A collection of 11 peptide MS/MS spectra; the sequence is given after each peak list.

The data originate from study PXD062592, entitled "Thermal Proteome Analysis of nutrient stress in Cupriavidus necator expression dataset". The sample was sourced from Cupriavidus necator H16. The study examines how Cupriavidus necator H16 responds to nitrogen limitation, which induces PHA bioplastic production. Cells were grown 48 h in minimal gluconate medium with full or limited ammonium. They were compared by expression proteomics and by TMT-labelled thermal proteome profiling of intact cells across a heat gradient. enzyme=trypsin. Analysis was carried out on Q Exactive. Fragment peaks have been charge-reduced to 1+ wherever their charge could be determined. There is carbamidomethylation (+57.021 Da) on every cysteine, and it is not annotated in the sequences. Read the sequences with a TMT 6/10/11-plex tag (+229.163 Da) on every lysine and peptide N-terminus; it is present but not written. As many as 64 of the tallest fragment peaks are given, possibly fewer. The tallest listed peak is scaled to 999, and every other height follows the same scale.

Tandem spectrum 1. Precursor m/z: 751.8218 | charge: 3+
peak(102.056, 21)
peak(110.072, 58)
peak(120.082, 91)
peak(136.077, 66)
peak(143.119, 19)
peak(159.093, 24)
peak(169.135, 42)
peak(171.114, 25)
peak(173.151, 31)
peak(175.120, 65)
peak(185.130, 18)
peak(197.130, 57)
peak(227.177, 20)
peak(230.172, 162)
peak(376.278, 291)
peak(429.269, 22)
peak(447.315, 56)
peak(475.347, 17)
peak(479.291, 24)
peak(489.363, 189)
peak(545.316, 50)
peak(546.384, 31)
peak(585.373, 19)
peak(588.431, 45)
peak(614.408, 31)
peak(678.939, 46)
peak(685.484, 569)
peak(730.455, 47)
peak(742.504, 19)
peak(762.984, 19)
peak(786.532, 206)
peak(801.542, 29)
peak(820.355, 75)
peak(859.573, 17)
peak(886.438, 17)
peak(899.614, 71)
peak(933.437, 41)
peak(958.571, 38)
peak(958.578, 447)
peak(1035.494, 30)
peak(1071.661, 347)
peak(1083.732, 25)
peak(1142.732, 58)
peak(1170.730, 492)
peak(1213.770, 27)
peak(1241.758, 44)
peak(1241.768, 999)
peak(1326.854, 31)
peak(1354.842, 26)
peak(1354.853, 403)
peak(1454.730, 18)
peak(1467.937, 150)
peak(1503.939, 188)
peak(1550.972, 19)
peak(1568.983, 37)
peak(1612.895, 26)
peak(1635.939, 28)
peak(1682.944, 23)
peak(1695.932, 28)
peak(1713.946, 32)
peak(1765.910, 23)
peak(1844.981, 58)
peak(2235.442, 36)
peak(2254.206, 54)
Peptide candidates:
1. KQAGDLVALLTPVIK | 0.99
PTMs: only the fixed ones
Share of listed intensity explained: 48%
Observed mass: 2252.444 Da
Residues whose order the peaks leave open: K1-A3, G4-D5
Assigned peaks:
ion	m/z
int(VA-CO)	143.119
int(PV-CO)	169.135
int(VA)	171.114
int(AL)	185.130
int(PV)	197.130
int(LL)	227.177
intact tag	230.172
y1	376.278
y2	489.363
y3	588.431
y4	685.484
b3	786.532
y6	899.614
b5	958.571
b6	1071.661
y8	1083.732
a7	1142.732
b7	1170.730
a8	1213.770
b8	1241.758
a9	1326.854
b9	1354.842
b10	1467.937
b11-H2O	1550.972
b11	1568.983

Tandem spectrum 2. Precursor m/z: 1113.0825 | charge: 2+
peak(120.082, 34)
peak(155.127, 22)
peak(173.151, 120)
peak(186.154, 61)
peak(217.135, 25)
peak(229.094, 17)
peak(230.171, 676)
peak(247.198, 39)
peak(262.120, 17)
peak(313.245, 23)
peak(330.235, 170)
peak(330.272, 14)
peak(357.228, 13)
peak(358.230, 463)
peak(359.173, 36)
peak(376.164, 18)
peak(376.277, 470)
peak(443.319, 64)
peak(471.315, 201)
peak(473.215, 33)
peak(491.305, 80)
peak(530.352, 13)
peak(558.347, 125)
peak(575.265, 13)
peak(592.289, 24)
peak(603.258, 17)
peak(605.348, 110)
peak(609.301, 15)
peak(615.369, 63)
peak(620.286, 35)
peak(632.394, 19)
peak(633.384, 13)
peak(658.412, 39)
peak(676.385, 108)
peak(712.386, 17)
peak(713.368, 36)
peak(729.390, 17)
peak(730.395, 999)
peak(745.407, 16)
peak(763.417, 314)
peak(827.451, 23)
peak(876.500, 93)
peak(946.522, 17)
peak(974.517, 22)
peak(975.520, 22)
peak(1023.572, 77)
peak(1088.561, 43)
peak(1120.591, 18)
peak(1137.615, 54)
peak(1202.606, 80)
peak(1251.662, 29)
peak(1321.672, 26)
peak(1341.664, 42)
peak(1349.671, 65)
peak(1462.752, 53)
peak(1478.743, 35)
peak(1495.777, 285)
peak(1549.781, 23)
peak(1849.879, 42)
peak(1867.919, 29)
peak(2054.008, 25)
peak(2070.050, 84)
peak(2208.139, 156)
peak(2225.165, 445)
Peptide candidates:
1. QLSGDPFNNFISANDK | 0.99
PTMs: only the fixed ones
Share of listed intensity explained: 87%
Observed mass: 2224.150 Da
Residues whose order the peaks leave open: none
Assigned peaks:
ion	m/z
imm(F)	120.082
int(NN)	229.094
intact tag	230.171
int(FN)	262.120
a1	330.235
b1	358.230
int(PFN)	359.173
int(FNN)	376.164
y1	376.277
a2	443.319
b2	471.315
int(PFNN)	473.215
y2	491.305
a3	530.352
b3	558.347
y3	605.348
b4	615.369
int(PFNNF)	620.286
y4	676.385
b5-H2O	712.386
b5-NH3	713.368
b5	730.395
y5-H2O	745.407
y5	763.417
b6	827.451
y6	876.500
a7	946.522
b7	974.517
b7 isotope	975.520
y7	1023.572
b8	1088.561
y8-NH3	1120.591
y8	1137.615
b9	1202.606
y9	1251.662
a10	1321.672
b10	1349.671
b11	1462.752
y11-NH3	1478.743
y11	1495.777
b12	1549.781
precursor	2225.165

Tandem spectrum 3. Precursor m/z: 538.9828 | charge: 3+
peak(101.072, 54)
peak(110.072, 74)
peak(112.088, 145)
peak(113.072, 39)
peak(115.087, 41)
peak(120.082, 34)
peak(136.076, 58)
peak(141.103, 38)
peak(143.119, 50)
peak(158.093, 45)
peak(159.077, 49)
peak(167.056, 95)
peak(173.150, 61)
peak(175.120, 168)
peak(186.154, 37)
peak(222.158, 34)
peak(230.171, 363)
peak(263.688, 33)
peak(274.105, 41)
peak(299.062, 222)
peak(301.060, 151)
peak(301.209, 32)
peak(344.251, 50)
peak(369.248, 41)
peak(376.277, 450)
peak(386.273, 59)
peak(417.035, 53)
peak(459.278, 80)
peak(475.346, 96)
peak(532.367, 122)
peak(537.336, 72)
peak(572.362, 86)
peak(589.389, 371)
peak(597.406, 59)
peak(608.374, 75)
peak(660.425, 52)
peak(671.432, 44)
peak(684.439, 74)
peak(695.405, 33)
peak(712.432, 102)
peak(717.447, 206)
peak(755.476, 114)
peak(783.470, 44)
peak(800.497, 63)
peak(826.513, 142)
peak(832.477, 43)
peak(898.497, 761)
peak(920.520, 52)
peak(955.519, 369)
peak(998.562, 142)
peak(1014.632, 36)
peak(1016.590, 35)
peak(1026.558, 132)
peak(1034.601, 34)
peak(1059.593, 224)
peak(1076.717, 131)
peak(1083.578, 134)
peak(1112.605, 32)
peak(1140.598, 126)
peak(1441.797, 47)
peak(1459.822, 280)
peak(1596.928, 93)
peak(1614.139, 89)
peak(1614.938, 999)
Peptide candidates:
1. RPAASADGAGGVK | 0.99
PTMs: only the fixed ones
Share of listed intensity explained: 65%
Observed mass: 1613.927 Da
Residues whose order the peaks leave open: P2-S5
Assigned peaks:
ion	m/z
imm(R-NH3)	112.088
int(AS)	159.077
intact tag	230.171
int(SAD)	274.105
y1	376.277
b1	386.273
y2	475.346
y3	532.367
b3-NH3	537.336
y4-NH3	572.362
y4	589.389
b4-NH3	608.374
y5	660.425
a5	684.439
b5-NH3	695.405
b5	712.432
y6	717.447
a6	755.476
b6	783.470
y7	832.477
b7	898.497
b8	955.519
a9	998.562
b9	1026.558
b10	1083.578
a11	1112.605
b11	1140.598
precursor	1614.938

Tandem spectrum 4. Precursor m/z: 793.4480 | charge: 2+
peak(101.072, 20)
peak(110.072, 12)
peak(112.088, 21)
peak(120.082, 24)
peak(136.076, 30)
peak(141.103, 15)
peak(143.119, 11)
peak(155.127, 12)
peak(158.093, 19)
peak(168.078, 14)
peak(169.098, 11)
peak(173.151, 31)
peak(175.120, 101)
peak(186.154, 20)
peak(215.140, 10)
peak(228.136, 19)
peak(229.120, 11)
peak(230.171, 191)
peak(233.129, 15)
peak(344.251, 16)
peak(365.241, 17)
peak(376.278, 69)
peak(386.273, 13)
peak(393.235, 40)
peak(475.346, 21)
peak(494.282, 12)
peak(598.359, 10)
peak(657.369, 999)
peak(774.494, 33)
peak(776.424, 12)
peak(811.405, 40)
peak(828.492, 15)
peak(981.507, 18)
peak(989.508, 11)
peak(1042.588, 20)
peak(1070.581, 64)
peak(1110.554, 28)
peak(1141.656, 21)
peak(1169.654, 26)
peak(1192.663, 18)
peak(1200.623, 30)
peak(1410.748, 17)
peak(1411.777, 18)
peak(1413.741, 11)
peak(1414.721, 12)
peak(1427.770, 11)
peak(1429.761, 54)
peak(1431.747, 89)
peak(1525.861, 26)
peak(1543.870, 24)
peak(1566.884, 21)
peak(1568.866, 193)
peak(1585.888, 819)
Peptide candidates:
1. RNEELAQVLER | 0.90
PTMs: only the fixed ones
Share of listed intensity explained: 40%
Observed mass: 1584.881 Da
Residues whose order the peaks leave open: N2-E4, L5-Q7, L9-E10
Assigned peaks:
ion	m/z
imm(Q)	101.072
imm(R-NH3)	112.088
y1-NH3	158.093
y1	175.120
intact tag	230.171
b1	386.273
y7	828.492
a7	1042.588
b7	1070.581
a8	1141.656
b8	1169.654
y10	1200.623
b10	1411.777
precursor	1585.888

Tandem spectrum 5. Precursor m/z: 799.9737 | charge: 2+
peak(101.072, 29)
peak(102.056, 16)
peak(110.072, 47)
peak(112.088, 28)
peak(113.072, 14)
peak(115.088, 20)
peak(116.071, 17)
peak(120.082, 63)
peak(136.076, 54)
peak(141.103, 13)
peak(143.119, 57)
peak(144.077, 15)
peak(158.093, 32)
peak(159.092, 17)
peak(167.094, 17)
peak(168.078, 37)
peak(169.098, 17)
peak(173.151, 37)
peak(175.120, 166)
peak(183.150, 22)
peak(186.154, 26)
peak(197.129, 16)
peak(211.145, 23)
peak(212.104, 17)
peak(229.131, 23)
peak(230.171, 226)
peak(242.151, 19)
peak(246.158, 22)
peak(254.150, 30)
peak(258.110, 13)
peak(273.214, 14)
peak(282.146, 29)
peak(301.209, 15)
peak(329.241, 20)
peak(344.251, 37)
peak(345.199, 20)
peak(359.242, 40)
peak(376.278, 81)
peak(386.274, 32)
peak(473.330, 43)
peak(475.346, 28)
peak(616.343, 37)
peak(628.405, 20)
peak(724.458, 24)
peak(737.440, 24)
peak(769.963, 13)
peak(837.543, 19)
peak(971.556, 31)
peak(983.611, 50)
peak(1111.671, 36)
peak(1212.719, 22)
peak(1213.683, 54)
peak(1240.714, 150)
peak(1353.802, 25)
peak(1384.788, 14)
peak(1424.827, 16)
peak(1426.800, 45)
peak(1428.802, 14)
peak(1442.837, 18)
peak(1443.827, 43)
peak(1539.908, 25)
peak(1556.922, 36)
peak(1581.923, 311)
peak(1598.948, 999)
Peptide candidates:
1. RLELIEQEIAR | 0.99
PTMs: only the fixed ones
Share of listed intensity explained: 60%
Observed mass: 1597.933 Da
Residues whose order the peaks leave open: L2-E3, L4-E6
Assigned peaks:
ion	m/z
imm(Q)	101.072
imm(E)	102.056
imm(R-NH3)	112.088
y1-NH3	158.093
y1	175.120
y2-NH3	229.131
intact tag	230.171
y2	246.158
y3	359.242
b1	386.274
y5	616.343
b3	628.405
b4-NH3	724.458
b5-NH3	837.543
y8	971.556
b6	983.611
b7	1111.671
a8	1212.719
y10	1213.683
b8	1240.714
b9	1353.802
b10	1424.827
precursor	1598.948

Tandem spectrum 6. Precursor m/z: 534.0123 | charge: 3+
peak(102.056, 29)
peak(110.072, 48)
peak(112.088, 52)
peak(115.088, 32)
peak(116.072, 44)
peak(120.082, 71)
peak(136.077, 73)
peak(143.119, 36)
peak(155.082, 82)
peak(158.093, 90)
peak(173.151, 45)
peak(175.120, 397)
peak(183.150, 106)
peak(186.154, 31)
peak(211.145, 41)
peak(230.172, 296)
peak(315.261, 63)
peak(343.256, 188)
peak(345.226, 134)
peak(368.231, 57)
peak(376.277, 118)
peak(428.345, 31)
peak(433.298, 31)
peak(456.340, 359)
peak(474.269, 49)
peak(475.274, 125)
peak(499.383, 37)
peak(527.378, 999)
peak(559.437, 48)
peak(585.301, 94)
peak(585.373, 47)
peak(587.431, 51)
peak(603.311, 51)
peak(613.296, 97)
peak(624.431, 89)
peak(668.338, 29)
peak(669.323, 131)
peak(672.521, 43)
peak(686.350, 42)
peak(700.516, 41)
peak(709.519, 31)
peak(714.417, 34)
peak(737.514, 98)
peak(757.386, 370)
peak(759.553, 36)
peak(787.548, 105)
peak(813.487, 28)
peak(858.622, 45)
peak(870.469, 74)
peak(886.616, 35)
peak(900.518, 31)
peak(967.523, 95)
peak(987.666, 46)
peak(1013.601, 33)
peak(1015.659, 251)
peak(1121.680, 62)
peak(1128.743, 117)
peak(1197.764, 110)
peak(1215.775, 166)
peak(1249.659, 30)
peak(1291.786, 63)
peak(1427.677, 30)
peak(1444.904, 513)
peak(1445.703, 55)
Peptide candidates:
1. KLSVELSPLR | 0.99
PTMs: only the fixed ones
Share of listed intensity explained: 32%
Observed mass: 1599.015 Da
Residues whose order the peaks leave open: P8-L9
Assigned peaks:
ion	m/z
imm(E)	102.056
imm(R-NH3)	112.088
y1-NH3	158.093
y1	175.120
intact tag	230.172
y3-NH3	368.231
a1	559.437
y5	585.373
b1	587.431
a2	672.521
b2	700.516
y6	714.417
a3	759.553
b3	787.548
y7	813.487
a4	858.622
b4	886.616
y8	900.518
a5	987.666
y9	1013.601
b5	1015.659
b6	1128.743
b7-H2O	1197.764
b7	1215.775

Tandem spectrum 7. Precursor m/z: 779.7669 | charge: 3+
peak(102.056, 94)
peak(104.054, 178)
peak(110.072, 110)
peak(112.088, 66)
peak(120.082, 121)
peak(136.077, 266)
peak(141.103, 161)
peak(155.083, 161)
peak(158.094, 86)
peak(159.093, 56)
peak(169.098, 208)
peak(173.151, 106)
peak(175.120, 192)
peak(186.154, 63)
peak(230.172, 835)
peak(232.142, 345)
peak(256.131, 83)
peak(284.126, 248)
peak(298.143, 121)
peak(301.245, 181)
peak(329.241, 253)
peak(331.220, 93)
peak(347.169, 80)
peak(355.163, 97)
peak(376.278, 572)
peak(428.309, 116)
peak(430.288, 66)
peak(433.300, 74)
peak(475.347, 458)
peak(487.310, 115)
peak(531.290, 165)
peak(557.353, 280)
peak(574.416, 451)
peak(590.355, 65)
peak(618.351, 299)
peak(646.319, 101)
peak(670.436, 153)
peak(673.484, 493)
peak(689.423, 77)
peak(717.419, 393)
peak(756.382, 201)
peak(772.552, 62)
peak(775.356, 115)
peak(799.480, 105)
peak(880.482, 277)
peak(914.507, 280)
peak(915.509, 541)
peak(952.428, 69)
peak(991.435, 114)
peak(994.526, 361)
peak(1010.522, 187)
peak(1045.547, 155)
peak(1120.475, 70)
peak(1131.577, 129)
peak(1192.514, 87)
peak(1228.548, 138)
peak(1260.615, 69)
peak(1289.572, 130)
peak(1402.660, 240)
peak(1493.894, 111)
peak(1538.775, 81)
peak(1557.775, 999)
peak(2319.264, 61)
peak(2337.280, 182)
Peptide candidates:
1. TVGMVYNP[+15.9949]GEANSVVVVK | 0.99
PTMs: oxidation on P8
Share of listed intensity explained: 40%
Observed mass: 2336.279 Da
Residues whose order the peaks leave open: P8-S13
Assigned peaks:
ion	m/z
imm(E)	102.056
imm(M)	104.054
imm(Y)	136.077
intact tag	230.172
b1	331.220
y1	376.278
b2	430.288
y2	475.347
b3	487.310
y3	574.416
a4	590.355
b4	618.351
y4	673.484
a5	689.423
b5	717.419
y5	772.552
b6	880.482
b7	994.526

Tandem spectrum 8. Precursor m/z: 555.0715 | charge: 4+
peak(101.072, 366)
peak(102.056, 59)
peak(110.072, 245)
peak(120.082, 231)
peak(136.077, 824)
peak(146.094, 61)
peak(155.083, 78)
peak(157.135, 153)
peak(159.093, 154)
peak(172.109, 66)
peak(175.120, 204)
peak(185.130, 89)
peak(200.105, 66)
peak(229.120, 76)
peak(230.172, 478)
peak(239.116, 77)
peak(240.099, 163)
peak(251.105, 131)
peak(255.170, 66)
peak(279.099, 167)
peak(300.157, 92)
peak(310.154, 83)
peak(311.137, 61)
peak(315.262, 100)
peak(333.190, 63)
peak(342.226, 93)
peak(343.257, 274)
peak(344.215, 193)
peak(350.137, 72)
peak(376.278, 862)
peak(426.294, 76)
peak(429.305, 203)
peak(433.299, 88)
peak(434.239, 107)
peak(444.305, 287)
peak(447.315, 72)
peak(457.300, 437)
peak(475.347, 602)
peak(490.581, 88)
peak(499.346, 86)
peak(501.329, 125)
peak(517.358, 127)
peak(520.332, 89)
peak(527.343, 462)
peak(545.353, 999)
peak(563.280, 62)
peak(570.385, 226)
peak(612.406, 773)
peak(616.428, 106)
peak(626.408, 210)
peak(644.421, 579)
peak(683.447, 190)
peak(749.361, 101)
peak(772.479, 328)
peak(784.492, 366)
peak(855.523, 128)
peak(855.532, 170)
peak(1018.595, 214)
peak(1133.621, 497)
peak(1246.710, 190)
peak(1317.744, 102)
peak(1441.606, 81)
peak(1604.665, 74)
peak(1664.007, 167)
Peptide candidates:
1. ITTVQQAIDYATAHVK | 0.99
PTMs: only the fixed ones
Share of listed intensity explained: 75%
Observed mass: 2216.257 Da
Residues whose order the peaks leave open: none
Assigned peaks:
ion	m/z
imm(Q)	101.072
imm(H)	110.072
imm(Y)	136.077
int(AI-CO)	157.135
int(QA-CO)	172.109
int(AI)	185.130
int(QA)	200.105
int(ID)	229.120
intact tag	230.172
int(DY-CO)	251.105
int(DY)	279.099
int(AID)	300.157
int(TAH)	310.154
a1	315.262
y4++	342.226
b1	343.257
int(DYA)	350.137
y1	376.278
b2-H2O	426.294
b2	444.305
y2	475.347
a3	517.358
b3-H2O	527.343
b3	545.353
y3	612.406
a4	616.428
b4-H2O	626.408
b4	644.421
y4	683.447
b5	772.479
y5	784.492
y6	855.523
y7	1018.595
y8	1133.621
y9	1246.710
y10	1317.744

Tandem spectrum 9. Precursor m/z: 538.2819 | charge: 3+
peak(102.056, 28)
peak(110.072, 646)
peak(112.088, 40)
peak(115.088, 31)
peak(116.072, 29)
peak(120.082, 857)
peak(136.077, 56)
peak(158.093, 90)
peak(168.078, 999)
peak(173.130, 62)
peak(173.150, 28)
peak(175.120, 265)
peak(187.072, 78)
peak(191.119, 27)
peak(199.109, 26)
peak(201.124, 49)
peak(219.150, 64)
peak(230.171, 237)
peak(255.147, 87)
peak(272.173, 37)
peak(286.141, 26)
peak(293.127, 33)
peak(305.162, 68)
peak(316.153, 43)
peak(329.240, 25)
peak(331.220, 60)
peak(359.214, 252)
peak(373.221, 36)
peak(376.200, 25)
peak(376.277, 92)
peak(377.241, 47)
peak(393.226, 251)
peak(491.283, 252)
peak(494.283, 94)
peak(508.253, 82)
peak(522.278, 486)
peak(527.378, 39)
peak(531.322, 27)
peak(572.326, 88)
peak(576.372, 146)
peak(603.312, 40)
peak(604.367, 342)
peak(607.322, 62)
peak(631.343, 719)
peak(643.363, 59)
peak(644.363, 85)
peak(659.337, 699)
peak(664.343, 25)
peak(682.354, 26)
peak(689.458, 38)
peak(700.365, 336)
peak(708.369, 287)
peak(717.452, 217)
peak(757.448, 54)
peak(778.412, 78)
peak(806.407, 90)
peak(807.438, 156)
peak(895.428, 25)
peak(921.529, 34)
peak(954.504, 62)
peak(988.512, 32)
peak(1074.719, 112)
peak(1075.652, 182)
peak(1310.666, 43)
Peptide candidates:
1. EYHFVTVDAFR | 0.99
PTMs: only the fixed ones
Share of listed intensity explained: 62%
Observed mass: 1611.824 Da
Residues whose order the peaks leave open: A9-F10
Assigned peaks:
ion	m/z
imm(E)	102.056
imm(H)	110.072
imm(R-NH3)	112.088
imm(F)	120.082
imm(Y)	136.077
y1-NH3	158.093
int(VT-CO)	173.130
y1	175.120
int(DA)	187.072
int(VT)	201.124
intact tag	230.171
int(VDA)	286.141
y2-NH3	305.162
int(TVD)	316.153
a1	331.220
b1	359.214
y3-NH3	376.200
y3	393.226
a2	494.283
y4	508.253
b2	522.278
y5	607.322
a3	631.343
b3	659.337
y6	708.369
a4	778.412
b4	806.407
y7	807.438
y8	954.504
b6-H2O	988.512

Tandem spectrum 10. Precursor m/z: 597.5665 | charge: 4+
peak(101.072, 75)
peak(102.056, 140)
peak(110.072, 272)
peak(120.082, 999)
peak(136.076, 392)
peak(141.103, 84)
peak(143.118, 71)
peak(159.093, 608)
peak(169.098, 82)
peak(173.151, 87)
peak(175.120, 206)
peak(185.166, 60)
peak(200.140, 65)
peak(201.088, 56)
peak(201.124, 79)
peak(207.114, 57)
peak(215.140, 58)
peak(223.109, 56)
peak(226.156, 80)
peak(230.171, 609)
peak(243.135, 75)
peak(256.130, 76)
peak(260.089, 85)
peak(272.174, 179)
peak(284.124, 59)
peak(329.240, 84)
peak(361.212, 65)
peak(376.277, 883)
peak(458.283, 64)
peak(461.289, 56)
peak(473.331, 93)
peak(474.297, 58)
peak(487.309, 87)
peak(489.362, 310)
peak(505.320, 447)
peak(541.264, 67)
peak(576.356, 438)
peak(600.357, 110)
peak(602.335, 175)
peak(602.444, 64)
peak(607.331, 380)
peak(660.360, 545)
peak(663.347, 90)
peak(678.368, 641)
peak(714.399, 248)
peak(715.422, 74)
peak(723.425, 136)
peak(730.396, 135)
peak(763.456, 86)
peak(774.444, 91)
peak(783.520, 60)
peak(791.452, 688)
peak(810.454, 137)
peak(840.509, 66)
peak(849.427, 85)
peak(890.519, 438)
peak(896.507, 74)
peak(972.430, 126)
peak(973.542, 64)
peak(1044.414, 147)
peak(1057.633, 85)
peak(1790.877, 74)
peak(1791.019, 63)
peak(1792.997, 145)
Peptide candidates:
1. VYDALVLEDSGDASFAEK | 0.99
PTMs: only the fixed ones
Share of listed intensity explained: 61%
Observed mass: 2386.237 Da
Residues whose order the peaks leave open: Y2-D3, L7-A13
Assigned peaks:
ion	m/z
imm(E)	102.056
imm(F)	120.082
imm(Y)	136.076
int(AE)	201.088
int(LE-CO)	215.140
intact tag	230.171
int(LE)	243.135
int(DSG)	260.089
b1	329.240
y1	376.277
b2-H2O	474.297
y2-H2O	487.309
y2	505.320
y3	576.356
b3	607.331
b4-H2O	660.360
b4	678.368
y4	723.425
a5	763.456
b5	791.452
y5	810.454
b6	890.519

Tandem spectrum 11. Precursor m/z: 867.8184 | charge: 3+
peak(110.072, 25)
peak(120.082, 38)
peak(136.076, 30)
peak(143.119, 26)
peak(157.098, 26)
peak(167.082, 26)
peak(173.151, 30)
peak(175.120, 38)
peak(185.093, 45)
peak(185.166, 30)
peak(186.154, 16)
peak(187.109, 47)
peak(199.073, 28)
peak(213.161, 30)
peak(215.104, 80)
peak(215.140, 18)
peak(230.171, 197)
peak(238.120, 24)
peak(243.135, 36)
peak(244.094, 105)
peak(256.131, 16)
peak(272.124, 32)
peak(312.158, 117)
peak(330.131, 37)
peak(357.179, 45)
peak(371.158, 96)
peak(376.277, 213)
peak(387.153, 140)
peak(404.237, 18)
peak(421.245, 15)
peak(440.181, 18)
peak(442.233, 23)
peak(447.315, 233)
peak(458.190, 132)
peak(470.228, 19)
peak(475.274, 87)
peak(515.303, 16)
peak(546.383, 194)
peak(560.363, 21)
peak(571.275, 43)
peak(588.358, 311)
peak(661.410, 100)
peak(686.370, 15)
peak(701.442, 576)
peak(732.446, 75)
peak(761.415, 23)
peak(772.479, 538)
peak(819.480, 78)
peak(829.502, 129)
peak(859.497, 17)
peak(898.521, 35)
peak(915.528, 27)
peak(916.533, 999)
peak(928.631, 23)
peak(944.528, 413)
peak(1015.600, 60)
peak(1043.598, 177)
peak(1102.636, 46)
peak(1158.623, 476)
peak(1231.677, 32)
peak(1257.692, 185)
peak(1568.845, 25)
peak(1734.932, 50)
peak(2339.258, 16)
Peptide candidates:
1. SSALLAGDVDVIESVPSADVAK | 0.99
PTMs: only the fixed ones
Share of listed intensity explained: 89%
Observed mass: 2600.433 Da
Residues whose order the peaks leave open: S1-S2
Assigned peaks:
ion	m/z
int(PS-CO)	157.098
int(PS-H2O)	167.082
int(PS)	185.093
int(VI-CO)	185.166
int(SV)	187.109
int(VI)	213.161
int(DV)	215.104
int(IE-CO)	215.140
intact tag	230.171
int(PSA-H2O)	238.120
int(IE)	243.135
int(AGD)	244.094
int(PSA)	256.131
int(GDV)	272.124
int(DVD)	330.131
int(LAGD)	357.179
int(PSAD)	371.158
y1	376.277
int(GDVD)	387.153
b2	404.237
y2	447.315
int(PSADV)	470.228
b3	475.274
y3	546.383
a4	560.363
b4	588.358
y4	661.410
b5	701.442
y5	732.446
b6	772.479
y6	819.480
b7	829.502
y7-H2O	898.521
y7	916.533
b8	944.528
y8	1015.600
b9	1043.598
y9	1102.636
b10	1158.623
y10	1231.677
b11	1257.692
b14-H2O	1568.845